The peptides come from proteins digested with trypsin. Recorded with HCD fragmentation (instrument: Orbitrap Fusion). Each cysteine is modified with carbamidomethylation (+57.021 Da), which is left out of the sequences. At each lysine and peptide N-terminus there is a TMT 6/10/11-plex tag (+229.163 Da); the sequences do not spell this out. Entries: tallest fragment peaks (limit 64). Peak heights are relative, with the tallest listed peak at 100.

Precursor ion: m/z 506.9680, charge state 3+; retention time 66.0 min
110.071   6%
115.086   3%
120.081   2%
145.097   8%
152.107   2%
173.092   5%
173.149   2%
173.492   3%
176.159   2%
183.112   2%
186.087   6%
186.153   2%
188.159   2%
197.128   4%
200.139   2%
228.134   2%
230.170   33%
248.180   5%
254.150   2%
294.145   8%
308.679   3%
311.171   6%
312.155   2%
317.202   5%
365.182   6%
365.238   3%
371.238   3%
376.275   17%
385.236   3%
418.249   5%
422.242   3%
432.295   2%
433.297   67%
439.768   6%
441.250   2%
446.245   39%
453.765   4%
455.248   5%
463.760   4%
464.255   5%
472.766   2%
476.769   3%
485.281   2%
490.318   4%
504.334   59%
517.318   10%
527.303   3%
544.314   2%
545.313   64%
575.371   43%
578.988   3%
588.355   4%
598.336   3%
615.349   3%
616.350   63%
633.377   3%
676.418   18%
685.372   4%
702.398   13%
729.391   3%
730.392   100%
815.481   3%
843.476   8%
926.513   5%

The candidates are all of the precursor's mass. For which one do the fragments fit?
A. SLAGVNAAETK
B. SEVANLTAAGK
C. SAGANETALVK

SEVANLTAAGK (B). Match counts for b and y ions: 3 for A, 11 for B and 2 for C.

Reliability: 0.99
Assigned peaks: 145.097 = internal TA-CO, 173.092 = internal TA, 186.087 = internal AN, 200.139 = internal NL-CO, 228.134 = internal NL, 230.170 = whole tag, 317.202 = b1+, 376.275 = y1+, 418.249 = a2+, 433.297 = y2+, 446.245 = b2+, 504.334 = y3+, 517.318 = a3+, 527.303 = b3-H2O+, 545.313 = b3+, 575.371 = y4+, 588.355 = a4+, 598.336 = b4-H2O+, 616.350 = b4+, 676.418 = y5+, 702.398 = a5+, 730.392 = b5+, 815.481 = a6+, 843.476 = b6+, 926.513 = b7-H2O+